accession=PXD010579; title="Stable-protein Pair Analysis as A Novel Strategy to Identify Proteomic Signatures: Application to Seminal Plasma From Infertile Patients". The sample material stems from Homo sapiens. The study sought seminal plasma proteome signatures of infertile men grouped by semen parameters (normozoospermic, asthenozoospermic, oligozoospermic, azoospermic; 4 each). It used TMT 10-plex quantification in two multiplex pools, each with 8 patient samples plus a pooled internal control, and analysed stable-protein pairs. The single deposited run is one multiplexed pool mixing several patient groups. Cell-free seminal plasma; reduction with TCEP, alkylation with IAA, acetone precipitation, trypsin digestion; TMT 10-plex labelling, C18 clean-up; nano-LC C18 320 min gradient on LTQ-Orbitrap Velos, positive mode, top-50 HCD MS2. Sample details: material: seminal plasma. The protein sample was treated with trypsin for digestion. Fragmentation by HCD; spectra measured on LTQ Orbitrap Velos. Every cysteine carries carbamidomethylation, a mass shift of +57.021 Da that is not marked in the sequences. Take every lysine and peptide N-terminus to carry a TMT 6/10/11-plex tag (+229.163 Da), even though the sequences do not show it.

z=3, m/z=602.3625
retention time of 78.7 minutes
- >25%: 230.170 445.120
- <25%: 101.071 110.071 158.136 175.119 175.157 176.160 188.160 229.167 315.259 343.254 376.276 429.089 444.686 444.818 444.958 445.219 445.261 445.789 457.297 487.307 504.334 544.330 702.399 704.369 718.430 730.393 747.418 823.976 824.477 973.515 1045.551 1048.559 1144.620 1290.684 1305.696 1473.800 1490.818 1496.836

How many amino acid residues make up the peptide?
10 amino acid residues.

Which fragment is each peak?
y1: 376.276
y2: 504.334
y4: 718.430
b1: 343.254
b2: 457.297
b3: 544.330
b5: 730.393
y2-NH3: 487.307
a1: 315.259
a5: 702.399
imm(Q): 101.071
whole tag: 230.170

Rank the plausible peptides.
- LNSGEKDVQK - 99%

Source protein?
Semenogelin-2 (SEMG2, Q02383), residues 418 to 427.